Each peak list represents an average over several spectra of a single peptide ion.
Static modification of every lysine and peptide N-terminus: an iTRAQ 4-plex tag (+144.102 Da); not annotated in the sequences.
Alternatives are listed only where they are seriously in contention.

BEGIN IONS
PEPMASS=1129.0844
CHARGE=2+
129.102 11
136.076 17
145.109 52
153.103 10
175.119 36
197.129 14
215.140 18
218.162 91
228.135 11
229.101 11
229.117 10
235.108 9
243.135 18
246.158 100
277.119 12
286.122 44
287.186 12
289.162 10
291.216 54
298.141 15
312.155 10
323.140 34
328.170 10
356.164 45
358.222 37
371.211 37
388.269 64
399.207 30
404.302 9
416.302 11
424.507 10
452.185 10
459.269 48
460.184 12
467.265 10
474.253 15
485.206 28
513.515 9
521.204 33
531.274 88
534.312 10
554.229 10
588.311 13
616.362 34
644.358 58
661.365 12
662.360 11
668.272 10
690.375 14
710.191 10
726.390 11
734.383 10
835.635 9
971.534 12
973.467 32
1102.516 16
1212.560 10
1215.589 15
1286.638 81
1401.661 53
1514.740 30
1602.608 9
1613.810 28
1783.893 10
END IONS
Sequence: TPMGIVLDALEQQEEGINR - near certain
Molecular formula: C93[13C]3H161N26[15N]O33S; Matched intensity: 60%; Bonds covered: 14 of 18; Residues the ladder does not order: P2-M3, Q12-E14, G16-I17
Peak labels:
  145.11 tag ion
  175.12 y1+
  215.14 LE-CO internal
  218.16 a1+
  228.14 IN internal
  229.10 PM internal
  229.12 LD internal
  243.14 LE internal
  246.16 b1+
  286.12 PMG internal
  289.16 y2+
  399.21 PMGI internal
  459.27 y4+
  474.25 b3+
  531.27 b4+
  588.31 y5+
  616.36 a5+
  644.36 b5+
  971.53 b8+
  973.47 y8+
  1102.52 y9+
  1215.59 y10+
  1286.64 y11+
  1401.66 y12+
  1514.74 y13+
  1613.81 y14+
  1783.89 y16+

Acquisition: The origin of the sample is Plasmodium falciparum. Acquired with HCD fragmentation.